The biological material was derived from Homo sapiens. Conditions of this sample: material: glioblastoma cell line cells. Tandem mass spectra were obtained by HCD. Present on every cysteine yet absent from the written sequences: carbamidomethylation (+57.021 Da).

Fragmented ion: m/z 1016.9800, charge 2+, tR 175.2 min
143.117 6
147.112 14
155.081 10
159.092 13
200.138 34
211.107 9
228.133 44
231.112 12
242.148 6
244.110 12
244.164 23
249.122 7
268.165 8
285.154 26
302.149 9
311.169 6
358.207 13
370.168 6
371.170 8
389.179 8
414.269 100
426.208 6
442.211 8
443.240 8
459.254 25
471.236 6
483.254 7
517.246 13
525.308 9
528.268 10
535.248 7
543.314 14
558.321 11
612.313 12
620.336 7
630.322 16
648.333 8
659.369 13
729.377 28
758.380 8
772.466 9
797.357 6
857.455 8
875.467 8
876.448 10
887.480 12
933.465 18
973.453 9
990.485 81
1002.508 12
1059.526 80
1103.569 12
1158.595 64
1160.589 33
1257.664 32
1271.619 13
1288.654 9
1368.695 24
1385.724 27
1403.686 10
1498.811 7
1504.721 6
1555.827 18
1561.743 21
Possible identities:
1) NIGWGTDQGIGGFGEEPGIK selected as M+1 | very likely, 90%
PTMs: none; Explained intensity: 48%; Bond coverage: 15 of 19; Protein match: Immediate early response 3-interacting protein 1 (IER3IP1, Q9Y5U9); Residues: 30-49; Organism: Homo sapiens
Fragment ions: 147.112 [y1]; 414.269 [y4]; 543.314 [y5]; 729.377 [y7]; 876.448 [y8]; 933.465 [y9]; 990.485 [y10]; 1103.569 [y11]; 1160.589 [y12]; 1288.654 [y13]; 1403.686 [y14]; 1504.721 [y15]; 1561.743 [y16]; 228.133 [b2]; 285.154 [b3]; 471.236 [b4]; 973.453 [y10-NH3]; 1271.619 [y13-NH3]; 211.107 [b2-NH3]; 200.138 [a2]; 443.240 [a4]; 155.081 [int(PG)]; 268.165 [int(PGI)]; 159.092 [Imm-W]